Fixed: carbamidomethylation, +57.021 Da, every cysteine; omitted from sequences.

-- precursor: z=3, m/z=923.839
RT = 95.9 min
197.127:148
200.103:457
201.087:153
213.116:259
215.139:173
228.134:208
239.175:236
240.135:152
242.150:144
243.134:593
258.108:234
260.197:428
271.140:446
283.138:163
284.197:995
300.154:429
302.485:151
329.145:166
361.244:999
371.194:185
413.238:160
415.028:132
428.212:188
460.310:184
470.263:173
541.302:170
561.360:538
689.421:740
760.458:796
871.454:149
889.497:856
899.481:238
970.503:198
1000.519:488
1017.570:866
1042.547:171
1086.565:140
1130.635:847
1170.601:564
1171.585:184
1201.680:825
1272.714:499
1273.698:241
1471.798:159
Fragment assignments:
260.20	y2
361.24	y3
460.31	y4
561.36	y5
689.42	y7
760.46	y8
889.50	y9
1017.57	y10
1130.64	y11
1201.68	y12
1272.71	y13
1471.80	y15
1000.52	y20^2
284.20	b3
413.24	b4
470.26	b5
541.30	b6
899.48	b9
970.50	b10
1170.60	b12
197.13	TL-H2O internal
200.10	AQ internal
201.09	EA internal
215.14	TL internal
242.15	LQ internal
243.13	LE internal
258.11	QE internal
271.14	AQA internal
300.15	LEG internal
329.15	QEA internal
371.19	LQE internal
Likeliest peptide: AVLEGATKEAAEKAQAALQEAGATVTLK
Reliability: 99%
Formula: C119H205N33O42 | Calculated mass: 2768.4920 Da | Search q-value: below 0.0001 | Observed mass: 2768.495 Da

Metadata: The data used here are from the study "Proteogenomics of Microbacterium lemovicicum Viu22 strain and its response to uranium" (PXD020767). Sample organism: Microbacterium sp. LEw-1055. Conditions of this sample: strain: Viu22. Protein cleavage by trypsin. Acquisition was done on Q Exactive HF.